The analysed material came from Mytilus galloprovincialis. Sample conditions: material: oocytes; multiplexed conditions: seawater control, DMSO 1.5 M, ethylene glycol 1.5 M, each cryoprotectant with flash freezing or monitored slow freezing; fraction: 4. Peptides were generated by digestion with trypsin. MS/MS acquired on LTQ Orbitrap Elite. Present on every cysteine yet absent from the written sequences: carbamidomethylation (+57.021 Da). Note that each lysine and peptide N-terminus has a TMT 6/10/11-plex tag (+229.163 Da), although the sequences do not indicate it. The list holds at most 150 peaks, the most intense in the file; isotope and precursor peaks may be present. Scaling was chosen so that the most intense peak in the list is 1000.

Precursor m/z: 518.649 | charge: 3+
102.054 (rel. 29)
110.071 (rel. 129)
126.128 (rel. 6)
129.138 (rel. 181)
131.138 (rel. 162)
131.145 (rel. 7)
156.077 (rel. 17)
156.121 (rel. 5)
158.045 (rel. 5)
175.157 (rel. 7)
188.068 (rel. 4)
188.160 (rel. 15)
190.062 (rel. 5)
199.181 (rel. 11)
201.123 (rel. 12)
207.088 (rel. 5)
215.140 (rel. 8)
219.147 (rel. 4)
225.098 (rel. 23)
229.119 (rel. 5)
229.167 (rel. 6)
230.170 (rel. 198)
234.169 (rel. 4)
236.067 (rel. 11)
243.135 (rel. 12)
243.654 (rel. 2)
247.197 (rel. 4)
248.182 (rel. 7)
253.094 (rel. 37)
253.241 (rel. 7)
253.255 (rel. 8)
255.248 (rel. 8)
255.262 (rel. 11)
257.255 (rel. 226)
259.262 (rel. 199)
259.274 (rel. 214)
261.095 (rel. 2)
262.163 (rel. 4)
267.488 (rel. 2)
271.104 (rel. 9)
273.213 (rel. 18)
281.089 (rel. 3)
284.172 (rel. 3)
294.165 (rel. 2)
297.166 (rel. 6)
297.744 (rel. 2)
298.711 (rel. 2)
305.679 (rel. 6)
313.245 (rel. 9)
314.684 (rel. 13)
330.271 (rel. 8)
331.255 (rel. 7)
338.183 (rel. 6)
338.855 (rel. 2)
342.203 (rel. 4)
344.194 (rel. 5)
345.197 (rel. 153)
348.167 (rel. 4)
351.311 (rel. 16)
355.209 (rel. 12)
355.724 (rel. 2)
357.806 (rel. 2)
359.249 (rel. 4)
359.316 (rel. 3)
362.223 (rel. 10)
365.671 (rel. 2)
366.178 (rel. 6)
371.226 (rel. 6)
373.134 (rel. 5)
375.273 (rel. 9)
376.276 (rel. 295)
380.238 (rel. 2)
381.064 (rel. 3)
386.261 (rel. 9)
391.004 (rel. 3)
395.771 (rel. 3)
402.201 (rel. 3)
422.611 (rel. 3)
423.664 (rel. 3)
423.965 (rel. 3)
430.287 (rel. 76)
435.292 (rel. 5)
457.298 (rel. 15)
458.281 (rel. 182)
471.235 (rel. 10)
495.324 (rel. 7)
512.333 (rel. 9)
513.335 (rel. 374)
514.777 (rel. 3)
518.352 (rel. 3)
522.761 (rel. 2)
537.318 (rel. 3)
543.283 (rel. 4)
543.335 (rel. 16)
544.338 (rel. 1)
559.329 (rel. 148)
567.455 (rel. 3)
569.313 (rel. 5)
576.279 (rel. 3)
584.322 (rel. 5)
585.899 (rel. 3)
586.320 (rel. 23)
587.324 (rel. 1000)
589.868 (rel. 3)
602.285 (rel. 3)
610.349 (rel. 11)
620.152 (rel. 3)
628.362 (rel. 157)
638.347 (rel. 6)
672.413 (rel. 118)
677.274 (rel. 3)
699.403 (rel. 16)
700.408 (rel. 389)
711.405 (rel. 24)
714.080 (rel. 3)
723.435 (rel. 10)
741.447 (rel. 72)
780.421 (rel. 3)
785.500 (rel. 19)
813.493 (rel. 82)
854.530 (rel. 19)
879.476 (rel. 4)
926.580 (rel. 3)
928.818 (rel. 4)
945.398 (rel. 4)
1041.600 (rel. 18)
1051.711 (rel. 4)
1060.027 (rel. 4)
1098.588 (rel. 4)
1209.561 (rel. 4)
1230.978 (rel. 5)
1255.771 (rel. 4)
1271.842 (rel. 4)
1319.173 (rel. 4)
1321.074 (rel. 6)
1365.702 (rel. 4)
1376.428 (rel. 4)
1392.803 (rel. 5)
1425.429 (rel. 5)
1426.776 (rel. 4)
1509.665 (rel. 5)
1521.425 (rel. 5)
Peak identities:
* 102.054 = imm E
* 110.071 = imm H
* 126.128 = reporter ion
* 129.138 = reporter ion
* 131.138 = reporter ion
* 131.145 = reporter ion
* 201.123 = int. ID-CO
* 215.140 = int. IE-CO
* 225.098 = int. DH-CO
* 229.119 = int. ID
* 230.170 = intact tag
* 243.135 = int. IE
* 253.094 = int. DH
* 305.679 = y3-H2O(2+)
* 314.684 = y3(2+)
* 342.203 = int. IID
* 345.197 = b1
* 359.249 = y1-NH3
* 362.223 = y4-H2O(2+)
* 366.178 = int. IDH
* 371.226 = y4(2+)
* 376.276 = y1
* 430.287 = a2
* 458.281 = b2
* 495.324 = y2-H2O
* 513.335 = y2
* 559.329 = a3
* 569.313 = b3-H2O
* 587.324 = b3
* 610.349 = y3-H2O
* 628.362 = y3
* 672.413 = a4
* 700.408 = b4
* 723.435 = y4-H2O
* 741.447 = y4
* 785.500 = a5
* 813.493 = b5
* 854.530 = y5
* 926.580 = b6
* 1041.600 = b7
Proposed sequence: DIEIIIDHK (prob. 0.99)
Explained intensity: 77%
Bond coverage: 8 of 8
Order not fixed by the main ion series: none